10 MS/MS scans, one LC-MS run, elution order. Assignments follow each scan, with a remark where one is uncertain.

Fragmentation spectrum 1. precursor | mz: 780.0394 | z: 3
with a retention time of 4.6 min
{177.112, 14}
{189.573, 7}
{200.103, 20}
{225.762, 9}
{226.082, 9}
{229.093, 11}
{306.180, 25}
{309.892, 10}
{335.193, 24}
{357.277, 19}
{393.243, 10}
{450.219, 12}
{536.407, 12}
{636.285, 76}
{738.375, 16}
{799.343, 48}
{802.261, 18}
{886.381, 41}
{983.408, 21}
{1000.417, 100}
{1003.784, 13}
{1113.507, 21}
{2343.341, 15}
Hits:
  GAAFYQVINNFINSYGQ(+0.98)DTSK 0.90
Formula: C105H152N26O35
Observed mass: 2337.096 Da
Annotation: 200.103 -> b3 | 229.093 -> int(NN) | 335.193 -> y3 | 450.219 -> y4 | 636.285 -> y6 | 799.343 -> y7 | 886.381 -> y8 | 983.408 -> y9-NH3 | 1000.417 -> y9 | 1113.507 -> y10

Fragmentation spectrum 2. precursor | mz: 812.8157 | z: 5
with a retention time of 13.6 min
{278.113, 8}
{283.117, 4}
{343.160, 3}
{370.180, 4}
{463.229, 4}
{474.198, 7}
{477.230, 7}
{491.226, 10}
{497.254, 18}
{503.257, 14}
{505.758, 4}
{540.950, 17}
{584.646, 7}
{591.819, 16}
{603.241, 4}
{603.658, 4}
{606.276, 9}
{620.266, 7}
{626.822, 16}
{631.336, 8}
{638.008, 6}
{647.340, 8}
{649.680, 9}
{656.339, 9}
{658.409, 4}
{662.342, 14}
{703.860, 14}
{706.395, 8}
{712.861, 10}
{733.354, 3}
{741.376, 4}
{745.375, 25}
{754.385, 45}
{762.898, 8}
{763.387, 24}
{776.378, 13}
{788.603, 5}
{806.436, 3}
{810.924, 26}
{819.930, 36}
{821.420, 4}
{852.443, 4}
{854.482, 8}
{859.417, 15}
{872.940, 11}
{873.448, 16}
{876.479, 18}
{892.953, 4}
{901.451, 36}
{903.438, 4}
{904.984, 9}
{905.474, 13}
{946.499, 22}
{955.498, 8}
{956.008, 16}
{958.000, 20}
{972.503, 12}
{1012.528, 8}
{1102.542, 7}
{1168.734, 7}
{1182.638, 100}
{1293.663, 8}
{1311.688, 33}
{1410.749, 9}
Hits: unidentified
Observed mass: 4059.042 Da

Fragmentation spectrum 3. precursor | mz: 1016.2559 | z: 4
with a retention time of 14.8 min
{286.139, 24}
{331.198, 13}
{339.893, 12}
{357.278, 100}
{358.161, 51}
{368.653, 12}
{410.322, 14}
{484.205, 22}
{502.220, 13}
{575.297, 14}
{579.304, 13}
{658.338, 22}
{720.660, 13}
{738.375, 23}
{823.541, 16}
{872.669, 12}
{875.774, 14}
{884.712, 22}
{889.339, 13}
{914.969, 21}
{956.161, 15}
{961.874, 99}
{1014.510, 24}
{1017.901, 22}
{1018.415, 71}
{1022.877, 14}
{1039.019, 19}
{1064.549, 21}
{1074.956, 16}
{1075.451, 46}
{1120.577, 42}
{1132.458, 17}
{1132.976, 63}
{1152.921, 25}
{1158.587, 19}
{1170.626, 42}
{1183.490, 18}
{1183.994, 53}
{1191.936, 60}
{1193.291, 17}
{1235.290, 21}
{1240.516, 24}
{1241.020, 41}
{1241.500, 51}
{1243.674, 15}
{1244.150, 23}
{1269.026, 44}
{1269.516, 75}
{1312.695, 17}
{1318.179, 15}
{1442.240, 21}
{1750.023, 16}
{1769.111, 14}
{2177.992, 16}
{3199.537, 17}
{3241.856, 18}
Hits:
  EDIMTQNYALMQHFVLVAQGMRPPIGEVYAPTESPK selected as M+1 0.50
  EDIMTQNYALMQHFVLVAQ(+0.98)GMRPPIGEVYAPTESPK 0.05
  none of these 0.45
Observed mass: 4060.994 Da (M+1 peak)
Annotation, assuming the first: 331.198 -> y3 | 358.161 -> b3 | 658.338 -> y6 | 914.969 -> y17(2+) | 1014.510 -> y19(2+) | 1022.877 -> y28(3+) | 1120.577 -> y21(2+) | 1235.290 -> y33(3+) | 1243.674 -> y23(2+)

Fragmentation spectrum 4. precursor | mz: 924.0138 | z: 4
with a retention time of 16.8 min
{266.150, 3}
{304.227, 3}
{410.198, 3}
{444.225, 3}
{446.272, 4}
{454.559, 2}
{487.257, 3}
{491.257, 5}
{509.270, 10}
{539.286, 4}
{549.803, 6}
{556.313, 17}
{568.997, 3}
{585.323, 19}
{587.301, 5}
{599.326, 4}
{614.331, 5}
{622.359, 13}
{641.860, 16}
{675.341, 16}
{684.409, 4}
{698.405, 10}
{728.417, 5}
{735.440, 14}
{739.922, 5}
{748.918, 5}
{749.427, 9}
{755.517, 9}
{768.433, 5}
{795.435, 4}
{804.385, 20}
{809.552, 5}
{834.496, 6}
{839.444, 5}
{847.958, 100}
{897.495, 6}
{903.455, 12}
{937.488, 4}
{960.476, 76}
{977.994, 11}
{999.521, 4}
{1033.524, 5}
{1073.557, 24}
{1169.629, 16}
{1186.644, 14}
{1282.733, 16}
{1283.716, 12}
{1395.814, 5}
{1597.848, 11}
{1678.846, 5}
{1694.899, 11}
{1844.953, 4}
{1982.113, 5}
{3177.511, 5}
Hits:
  SIQNLKPSMVALITGLSEVP(+15.99)PAGSVLIGVENDSIAR selected as M+1 0.80
  SIQNLKPSMVALITGLSEVPP(+15.99)AGSVLIGVENDSIAR selected as M+1 0.10
Observed mass: 3692.026 Da (M+1 peak)
Annotation, assuming the first: 444.225 -> int(KPSM) | 446.272 -> y4 | 491.257 -> b9-H2O(2+) | 539.286 -> b5-NH3 | 549.803 -> b10(2+) | 556.313 -> b5 | 585.323 -> b11(2+) | 599.326 -> int(PSMVAL) | 641.860 -> b12(2+) | 675.341 -> y6 | 684.409 -> b6 | 698.405 -> b13(2+) | 739.922 -> b14-H2O(2+) | 748.918 -> b14(2+) | 749.427 -> b14(2+)+i | 768.433 -> b15-H2O(2+) | 804.385 -> y7 | 903.455 -> y8 | 960.476 -> y9 | 999.521 -> b9 | 1073.557 -> y10 | 1169.629 -> b11 | 1186.644 -> y11 | 1282.733 -> b12 | 1395.814 -> b13 | 1597.848 -> y16 | 1982.113 -> b19

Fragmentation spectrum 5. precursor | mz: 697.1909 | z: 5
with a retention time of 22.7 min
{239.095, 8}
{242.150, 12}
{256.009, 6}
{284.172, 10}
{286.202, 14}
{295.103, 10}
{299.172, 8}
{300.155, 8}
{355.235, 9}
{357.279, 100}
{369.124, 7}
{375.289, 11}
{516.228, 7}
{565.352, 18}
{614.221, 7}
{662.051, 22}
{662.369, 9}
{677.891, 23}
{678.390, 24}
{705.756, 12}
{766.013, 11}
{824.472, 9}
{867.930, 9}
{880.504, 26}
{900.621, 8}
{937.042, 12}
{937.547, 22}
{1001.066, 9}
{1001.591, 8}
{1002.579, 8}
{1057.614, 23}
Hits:
  GIQAQETDLGELIIQLINEHPVH(+57.02)IVVPAIHK 0.20
  GIQAQETDLGELIIQLINEH(+57.02)PVHIVVPAIHK 0.15
  none of these 0.65
Observed mass: 3480.918 Da
Annotation, assuming the first: 284.172 -> y2 | 299.172 -> b3 | 300.155 -> int(LGE) | 355.235 -> int(IIQ) | 565.352 -> y5 | 880.504 -> y15(2+) | 937.042 -> y16(2+) | 937.547 -> y16(2+)+i | 1001.066 -> y17(2+) | 1057.614 -> y18(2+)

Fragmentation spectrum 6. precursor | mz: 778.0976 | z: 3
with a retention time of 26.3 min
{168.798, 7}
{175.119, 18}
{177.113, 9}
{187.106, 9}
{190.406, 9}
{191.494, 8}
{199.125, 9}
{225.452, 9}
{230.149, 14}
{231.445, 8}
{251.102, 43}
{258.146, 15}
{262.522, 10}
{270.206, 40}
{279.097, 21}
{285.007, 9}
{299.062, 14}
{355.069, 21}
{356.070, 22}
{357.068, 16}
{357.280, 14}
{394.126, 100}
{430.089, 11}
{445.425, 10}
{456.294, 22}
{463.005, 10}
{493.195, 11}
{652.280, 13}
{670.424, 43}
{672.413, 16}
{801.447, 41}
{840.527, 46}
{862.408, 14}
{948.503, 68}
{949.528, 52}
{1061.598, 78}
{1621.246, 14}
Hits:
  (+57.02)-SIYAC(+57.02)PILFLQEGILTPIAR 0.35
  none of these 0.65
Observed mass: 2331.271 Da
Annotation: 175.119 -> y1 | 230.149 -> a2 | 258.146 -> b2 | 456.294 -> y4 | 652.280 -> b5 | 670.424 -> y6 | 840.527 -> y8 | 862.408 -> b7

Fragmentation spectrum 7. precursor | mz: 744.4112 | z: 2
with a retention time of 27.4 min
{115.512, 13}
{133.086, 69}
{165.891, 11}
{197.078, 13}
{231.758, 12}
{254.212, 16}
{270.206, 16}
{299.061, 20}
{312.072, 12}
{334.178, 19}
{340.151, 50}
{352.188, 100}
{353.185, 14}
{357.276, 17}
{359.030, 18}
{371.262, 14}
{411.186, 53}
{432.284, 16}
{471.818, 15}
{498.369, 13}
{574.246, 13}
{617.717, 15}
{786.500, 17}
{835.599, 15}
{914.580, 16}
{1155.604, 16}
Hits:
  LN(-17.03)EAYQILQTALK 0.25
  IN(-17.03)EAYQILQTALK 0.15
  none of these 0.60
Observed mass: 1486.808 Da
Annotation, assuming the first: 340.151 -> b3 | 411.186 -> b4 | 432.284 -> y4 | 574.246 -> b5 | 786.500 -> y7 | 914.580 -> y8

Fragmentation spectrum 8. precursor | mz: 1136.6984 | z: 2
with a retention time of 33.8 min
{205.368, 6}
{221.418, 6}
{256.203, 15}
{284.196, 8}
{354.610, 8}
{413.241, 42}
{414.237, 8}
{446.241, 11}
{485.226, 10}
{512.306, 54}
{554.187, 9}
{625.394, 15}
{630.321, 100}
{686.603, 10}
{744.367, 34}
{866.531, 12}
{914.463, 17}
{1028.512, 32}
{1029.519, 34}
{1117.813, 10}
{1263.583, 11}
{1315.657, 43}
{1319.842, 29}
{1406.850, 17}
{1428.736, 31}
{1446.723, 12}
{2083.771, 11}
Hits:
  (+57.02)-IIEVLQISPIVPVVVIENIK 0.40
  none of these 0.60
Observed mass: 2271.382 Da
Annotation: 256.203 -> a2 | 284.196 -> b2 | 413.241 -> b3 | 512.306 -> b4 | 625.394 -> b5 | 866.531 -> b7 | 1319.842 -> y12 | 1406.850 -> y13

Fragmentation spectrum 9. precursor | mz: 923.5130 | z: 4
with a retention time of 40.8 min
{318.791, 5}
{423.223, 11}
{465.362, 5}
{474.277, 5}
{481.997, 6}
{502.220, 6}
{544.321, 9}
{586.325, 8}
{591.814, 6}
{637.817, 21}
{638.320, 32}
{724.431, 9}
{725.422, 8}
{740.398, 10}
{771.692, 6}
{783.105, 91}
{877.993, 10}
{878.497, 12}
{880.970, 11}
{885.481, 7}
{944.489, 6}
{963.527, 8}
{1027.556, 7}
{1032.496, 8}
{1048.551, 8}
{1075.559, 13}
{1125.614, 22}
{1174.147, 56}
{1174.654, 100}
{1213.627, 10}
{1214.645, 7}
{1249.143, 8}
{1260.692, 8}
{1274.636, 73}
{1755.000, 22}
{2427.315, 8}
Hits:
  LLTYN(+0.98)GDLALVGLPPVEVAPALNVFEFIHLGNRK 0.90
Formula: C173H272N42O47
Observed mass: 3690.023 Da
Annotation: 423.223 -> int(PPVE) | 474.277 -> y4 | 724.431 -> y6 | 783.105 -> y21(3+) | 877.993 -> y15(2+) | 878.497 -> y15(2+)+i | 944.489 -> b9-H2O | 1027.556 -> y18(2+) | 1075.559 -> b10 | 1125.614 -> y20(2+) | 1174.147 -> y21(2+) | 1174.654 -> b11 | 1213.627 -> b12-H2O | 1214.645 -> b12-NH3 | 1260.692 -> y10 | 1755.000 -> y15

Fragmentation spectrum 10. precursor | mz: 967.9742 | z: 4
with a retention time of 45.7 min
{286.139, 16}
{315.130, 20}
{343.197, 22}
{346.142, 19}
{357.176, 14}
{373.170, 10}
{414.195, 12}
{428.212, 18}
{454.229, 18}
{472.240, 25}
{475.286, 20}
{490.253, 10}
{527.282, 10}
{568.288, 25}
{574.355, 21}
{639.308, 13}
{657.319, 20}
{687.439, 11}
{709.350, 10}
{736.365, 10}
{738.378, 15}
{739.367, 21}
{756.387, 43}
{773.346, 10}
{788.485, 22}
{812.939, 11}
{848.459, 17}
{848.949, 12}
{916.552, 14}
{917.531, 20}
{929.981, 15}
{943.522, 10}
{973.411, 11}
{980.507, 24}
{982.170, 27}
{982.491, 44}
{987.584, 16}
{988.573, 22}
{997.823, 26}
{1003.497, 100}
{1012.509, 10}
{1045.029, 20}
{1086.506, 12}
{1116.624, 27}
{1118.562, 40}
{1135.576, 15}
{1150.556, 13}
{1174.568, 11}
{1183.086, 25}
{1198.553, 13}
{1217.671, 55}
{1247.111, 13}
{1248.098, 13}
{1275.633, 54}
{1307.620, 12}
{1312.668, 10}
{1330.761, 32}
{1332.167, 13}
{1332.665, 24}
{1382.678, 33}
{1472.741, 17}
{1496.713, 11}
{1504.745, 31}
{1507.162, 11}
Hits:
  TQLQDAVPMTLGQE(+57.02)FETYALM(+15.99)VDRDIEQVLDAR 0.20
  TQLQDAVPM(+57.02)TLGQEFETYALM(+15.99)VDRDIEQVLDAR 0.15
  none of these 0.65
Observed mass: 3867.868 Da
Annotation, assuming the first: 286.139 -> int(DAV) | 315.130 -> int(QDA) | 343.197 -> b3 | 357.176 -> int(LQD) | 414.195 -> int(QDAV) | 428.212 -> int(LQDA) | 454.229 -> b4-NH3 | 639.308 -> b6-H2O | 657.319 -> b6 | 738.378 -> b7-H2O | 739.367 -> b7-NH3 | 756.387 -> b7 | 943.522 -> y8 | 980.507 -> y17-CH4SO(2+) | 1003.497 -> y17-H2O(2+) | 1012.509 -> y17(2+) | 1118.562 -> y19-CH4SO(2+) | 1150.556 -> y19(2+) | 1307.620 -> y21(2+)

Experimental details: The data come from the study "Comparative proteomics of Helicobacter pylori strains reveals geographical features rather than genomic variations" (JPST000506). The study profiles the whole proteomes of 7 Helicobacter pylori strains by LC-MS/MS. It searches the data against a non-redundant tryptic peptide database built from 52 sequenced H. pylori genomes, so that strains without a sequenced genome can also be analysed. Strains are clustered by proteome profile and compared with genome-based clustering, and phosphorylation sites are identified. Proteolysis was carried out with trypsin.